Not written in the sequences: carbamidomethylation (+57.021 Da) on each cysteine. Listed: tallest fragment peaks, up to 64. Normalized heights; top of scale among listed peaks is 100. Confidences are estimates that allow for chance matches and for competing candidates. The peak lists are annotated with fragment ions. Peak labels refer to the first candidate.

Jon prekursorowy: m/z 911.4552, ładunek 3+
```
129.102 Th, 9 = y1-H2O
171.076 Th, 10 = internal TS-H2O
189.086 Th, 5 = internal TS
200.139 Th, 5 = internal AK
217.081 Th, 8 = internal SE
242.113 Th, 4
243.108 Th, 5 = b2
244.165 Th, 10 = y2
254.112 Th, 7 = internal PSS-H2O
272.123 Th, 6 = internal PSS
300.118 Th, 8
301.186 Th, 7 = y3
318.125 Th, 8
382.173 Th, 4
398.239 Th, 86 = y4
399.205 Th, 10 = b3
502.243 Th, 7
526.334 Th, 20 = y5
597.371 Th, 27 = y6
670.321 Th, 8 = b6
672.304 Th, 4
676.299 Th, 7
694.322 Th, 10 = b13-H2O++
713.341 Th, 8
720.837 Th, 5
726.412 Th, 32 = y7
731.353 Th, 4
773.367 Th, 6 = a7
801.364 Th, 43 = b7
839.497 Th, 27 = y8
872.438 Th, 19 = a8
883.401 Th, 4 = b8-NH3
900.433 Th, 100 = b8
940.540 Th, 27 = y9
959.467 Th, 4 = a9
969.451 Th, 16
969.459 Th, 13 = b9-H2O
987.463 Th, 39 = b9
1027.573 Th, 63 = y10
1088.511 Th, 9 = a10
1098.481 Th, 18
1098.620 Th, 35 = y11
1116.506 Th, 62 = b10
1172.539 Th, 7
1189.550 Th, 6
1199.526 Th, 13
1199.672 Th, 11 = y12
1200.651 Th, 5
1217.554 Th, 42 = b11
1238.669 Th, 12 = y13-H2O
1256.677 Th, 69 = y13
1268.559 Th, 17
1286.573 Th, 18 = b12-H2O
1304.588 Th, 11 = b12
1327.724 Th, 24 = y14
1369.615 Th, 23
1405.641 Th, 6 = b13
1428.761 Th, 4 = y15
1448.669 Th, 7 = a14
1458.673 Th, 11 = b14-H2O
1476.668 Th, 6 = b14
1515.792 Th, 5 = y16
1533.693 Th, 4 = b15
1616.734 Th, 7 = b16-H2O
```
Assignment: NQRPSSMVSETSTAGTASTLEAKPGPK
Match probability: 99%
Modifications: none | Molecular formula: C112H190N34O43S | Calculated monoisotopic mass: 2731.3447 Da | Matched intensity: 85% | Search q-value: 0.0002 | Measured neutral mass: 2731.344 Da

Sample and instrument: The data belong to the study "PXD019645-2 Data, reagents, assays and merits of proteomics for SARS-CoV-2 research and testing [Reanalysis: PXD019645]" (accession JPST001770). Protease for the digest: trypsin. Mass spectrometer used: Orbitrap Fusion Lumos.